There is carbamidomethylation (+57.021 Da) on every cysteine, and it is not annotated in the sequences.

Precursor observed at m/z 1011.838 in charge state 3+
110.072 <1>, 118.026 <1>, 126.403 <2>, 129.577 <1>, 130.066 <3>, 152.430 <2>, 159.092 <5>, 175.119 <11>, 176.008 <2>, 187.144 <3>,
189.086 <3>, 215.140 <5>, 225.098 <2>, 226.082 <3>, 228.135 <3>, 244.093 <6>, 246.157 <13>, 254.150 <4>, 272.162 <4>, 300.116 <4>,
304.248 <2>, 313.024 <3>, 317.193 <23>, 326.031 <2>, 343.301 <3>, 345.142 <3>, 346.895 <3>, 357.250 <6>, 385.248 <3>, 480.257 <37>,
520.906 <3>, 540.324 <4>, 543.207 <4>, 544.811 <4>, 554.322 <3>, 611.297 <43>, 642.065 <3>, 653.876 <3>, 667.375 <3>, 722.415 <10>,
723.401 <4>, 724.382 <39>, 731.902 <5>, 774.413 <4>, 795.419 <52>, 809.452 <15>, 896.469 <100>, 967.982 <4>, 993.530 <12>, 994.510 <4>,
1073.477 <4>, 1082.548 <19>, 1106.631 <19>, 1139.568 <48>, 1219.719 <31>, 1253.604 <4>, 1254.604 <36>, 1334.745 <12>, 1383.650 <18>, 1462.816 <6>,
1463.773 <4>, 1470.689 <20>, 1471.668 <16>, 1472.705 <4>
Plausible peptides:
1. LTGILSHSPSLLNETSEN[+0.9840]GWTALMYAAR 99%
Mods: deamidation on N18; Elemental formula: C133H209N35O44S; Monoisotopic mass: 3032.4913 Da; Cleavages seen: 23 of 27; Protein's organism: Homo sapiens
Matched peaks: 175.119 = y1; 246.157 = y2; 317.193 = y3; 480.257 = y4; 611.297 = y5; 724.382 = y6; 795.419 = y7; 896.469 = y8; 1082.548 = y9; 1139.568 = y10; 1254.604 = y11; 1383.650 = y12; 1470.689 = y13; 215.140 = b2; 272.162 = b3; 385.248 = b4; 722.415 = b7; 809.452 = b8; 993.530 = b10; 1106.631 = b11; 1219.719 = b12; 667.375 = b13^2; 731.902 = b14^2; 254.150 = b3-H2O; 544.811 = b11-H2O^2; 967.982 = b19-NH3^2; 187.144 = a2; 357.250 = a4; 189.086 = internal-TS; 225.098 = internal-SH; 226.082 = internal-NE-H2O; 228.135 = internal-LN; 244.093 = internal-NE; 345.142 = internal-NET; 110.072 = imm. H; 159.092 = imm. W

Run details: Sample from Homo sapiens. Protease used: trypsin. Fragmentation | HCD.